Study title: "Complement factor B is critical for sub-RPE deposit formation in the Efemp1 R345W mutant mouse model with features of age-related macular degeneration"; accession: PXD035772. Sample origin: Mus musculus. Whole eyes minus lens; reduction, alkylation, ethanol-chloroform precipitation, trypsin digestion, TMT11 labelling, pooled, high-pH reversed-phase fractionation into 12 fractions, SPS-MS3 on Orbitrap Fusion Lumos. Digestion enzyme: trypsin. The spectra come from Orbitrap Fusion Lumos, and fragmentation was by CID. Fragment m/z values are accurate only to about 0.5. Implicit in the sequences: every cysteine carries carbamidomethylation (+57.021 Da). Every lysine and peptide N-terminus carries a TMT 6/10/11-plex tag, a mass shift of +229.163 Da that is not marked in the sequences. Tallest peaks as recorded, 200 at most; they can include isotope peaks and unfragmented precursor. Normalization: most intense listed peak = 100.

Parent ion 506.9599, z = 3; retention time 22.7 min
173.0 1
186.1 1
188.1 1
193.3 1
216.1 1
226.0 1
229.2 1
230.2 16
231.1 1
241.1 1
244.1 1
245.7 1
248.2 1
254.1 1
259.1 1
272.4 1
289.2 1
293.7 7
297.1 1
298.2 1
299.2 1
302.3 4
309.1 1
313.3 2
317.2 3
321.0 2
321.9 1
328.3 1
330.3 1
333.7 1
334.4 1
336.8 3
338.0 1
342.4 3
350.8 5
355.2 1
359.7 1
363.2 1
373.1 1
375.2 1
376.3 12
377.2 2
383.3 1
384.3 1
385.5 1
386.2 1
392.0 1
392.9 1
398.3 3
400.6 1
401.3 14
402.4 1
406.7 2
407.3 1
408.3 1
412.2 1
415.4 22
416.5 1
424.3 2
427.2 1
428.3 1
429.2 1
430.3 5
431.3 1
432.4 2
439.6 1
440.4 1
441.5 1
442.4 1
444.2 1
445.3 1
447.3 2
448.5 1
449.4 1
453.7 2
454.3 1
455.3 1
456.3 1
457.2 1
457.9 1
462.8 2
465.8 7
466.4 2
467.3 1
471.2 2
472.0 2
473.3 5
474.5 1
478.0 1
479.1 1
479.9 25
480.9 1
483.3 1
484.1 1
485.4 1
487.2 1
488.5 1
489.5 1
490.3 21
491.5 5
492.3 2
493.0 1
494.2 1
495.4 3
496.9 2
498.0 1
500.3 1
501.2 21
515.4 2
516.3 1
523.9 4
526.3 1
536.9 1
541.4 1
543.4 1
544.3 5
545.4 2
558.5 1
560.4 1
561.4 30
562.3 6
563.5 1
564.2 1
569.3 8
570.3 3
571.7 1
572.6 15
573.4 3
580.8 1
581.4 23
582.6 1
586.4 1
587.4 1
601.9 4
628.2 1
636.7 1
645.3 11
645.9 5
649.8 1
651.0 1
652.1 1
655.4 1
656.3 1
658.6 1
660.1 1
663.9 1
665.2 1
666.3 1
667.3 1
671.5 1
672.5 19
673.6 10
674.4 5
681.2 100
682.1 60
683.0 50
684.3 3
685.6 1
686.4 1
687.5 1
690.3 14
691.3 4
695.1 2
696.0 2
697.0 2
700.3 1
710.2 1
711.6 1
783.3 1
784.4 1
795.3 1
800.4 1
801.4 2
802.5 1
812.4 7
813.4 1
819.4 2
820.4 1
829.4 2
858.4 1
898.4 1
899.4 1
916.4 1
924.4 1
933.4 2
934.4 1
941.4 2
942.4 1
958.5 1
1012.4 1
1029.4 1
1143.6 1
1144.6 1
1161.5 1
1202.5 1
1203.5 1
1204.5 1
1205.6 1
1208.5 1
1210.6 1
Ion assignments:
  376.3 y1
  490.3 y2
  561.4 y3
  690.3 y4
  819.4 y5
  933.4 y6
  601.9 y8²⁺
  317.2 b1
  430.3 b2
  293.7 b3²⁺
  350.8 b4²⁺
  415.4 b5²⁺
  479.9 b6²⁺
  515.4 b7²⁺
  572.6 b8²⁺
  473.3 y2-NH3
  544.3 y3-NH3
  336.8 y4-H2O²⁺
  401.3 y5-H2O²⁺
  569.3 b3-NH3
  501.2 prec-H2O³⁺
  377.2 y1 isotope
  431.3 b2 isotope
  474.5 y2-NH3 isotope
  491.5 y2 isotope
  545.4 y3-NH3 isotope
  562.3 y3 isotope
  570.3 b3-NH3 isotope
  691.3 y4 isotope
  820.4 y5 isotope
  934.4 y6 isotope
Putative peptide: SLRNEEANK
Confidence: confident, 99%
Chemical formula: C58[13C]8H113N17[15N]2O21; Precursor mass error: +0.7 ppm; Matched intensity: 35%; Cleavages seen: 8 of 8; Protein match: Aldehyde dehydrogenase, dimeric NADP-preferring (Aldh3a1, P47739); Protein's organism: Mus musculus; Order not fixed by the main ion series: none